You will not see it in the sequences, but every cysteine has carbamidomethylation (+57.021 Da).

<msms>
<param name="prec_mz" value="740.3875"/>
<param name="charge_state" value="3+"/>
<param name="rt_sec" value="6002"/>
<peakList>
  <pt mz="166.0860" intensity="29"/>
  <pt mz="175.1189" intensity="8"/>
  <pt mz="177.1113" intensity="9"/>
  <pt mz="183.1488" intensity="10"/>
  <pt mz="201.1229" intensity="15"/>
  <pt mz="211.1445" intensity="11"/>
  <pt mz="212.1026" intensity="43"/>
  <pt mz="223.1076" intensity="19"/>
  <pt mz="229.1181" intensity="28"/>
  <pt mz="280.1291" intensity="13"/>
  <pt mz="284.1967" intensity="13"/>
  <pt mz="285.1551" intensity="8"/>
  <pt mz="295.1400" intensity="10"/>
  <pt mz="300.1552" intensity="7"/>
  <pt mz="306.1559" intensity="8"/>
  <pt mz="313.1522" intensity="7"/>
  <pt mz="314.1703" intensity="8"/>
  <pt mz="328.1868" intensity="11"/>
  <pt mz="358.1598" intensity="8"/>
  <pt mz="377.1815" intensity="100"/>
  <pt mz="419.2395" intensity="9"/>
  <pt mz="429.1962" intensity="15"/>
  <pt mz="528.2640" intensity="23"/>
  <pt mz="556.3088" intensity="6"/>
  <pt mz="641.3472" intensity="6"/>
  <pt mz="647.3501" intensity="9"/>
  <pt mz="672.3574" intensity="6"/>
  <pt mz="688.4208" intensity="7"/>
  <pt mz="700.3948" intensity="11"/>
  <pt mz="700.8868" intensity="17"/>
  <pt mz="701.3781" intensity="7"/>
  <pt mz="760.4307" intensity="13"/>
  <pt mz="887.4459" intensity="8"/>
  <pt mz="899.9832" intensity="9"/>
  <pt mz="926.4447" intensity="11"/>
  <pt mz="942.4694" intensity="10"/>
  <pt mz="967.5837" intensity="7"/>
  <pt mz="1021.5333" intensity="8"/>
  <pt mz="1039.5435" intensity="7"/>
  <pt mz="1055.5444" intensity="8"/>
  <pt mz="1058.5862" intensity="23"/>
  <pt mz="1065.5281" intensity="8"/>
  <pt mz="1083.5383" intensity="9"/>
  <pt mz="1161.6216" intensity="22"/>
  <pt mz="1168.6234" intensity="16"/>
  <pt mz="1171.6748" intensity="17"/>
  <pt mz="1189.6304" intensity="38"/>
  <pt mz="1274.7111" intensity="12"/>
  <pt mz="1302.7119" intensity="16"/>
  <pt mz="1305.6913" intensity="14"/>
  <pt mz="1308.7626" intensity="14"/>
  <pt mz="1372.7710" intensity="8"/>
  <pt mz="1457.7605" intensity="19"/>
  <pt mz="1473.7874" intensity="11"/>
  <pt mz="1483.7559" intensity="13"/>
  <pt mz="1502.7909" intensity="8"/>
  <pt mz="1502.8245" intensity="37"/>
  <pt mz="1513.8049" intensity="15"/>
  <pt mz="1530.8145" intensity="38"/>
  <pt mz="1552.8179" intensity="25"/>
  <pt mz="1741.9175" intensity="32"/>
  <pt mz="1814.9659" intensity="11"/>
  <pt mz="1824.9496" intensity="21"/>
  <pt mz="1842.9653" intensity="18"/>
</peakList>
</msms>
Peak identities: {"y4": 377.1815, "int PGG": 212.1026, "b13": 1530.8145, "a13": 1502.8245, "b16": 1741.9175, "y1": 166.0860, "b2": 229.1181, "b17-H2O": 1824.9496, "y2": 223.1076, "b17": 1842.9653, "b13-NH3": 1513.8049, "a2": 201.1229, "y3": 280.1291, "b7": 760.4307, "a17": 1814.9659, "b12++": 700.3948, "int LPAH": 419.2395, "b6": 647.3501, "int PAH": 306.1559, "int PAHLIR": 688.4208, "int PGGT": 313.1522}
Proposed peptide: IDLPAHLIRPICMPGGTPGGF 0.99
PTMs: only the fixed ones; Formula: C100H159N27O26S2; Theoretical neutral mass: 2218.1391 Da; Precursor mass error: +0.7 ppm; Bonds covered: 10 of 20; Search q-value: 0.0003; Source protein: Uncharacterized protein (g.10004, A0A1B6F503); Location: 64-84; Neutral mass: 2218.141 Da

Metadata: Sample conditions: organism: Cuerna striata; material: spermatostyles (pooled from several males); extract: SDS-PAGE gel slice, in-gel tryptic digest; fraction: gel slice 4. Protein cleavage by trypsin. Note that the instrument was Orbitrap Fusion Lumos.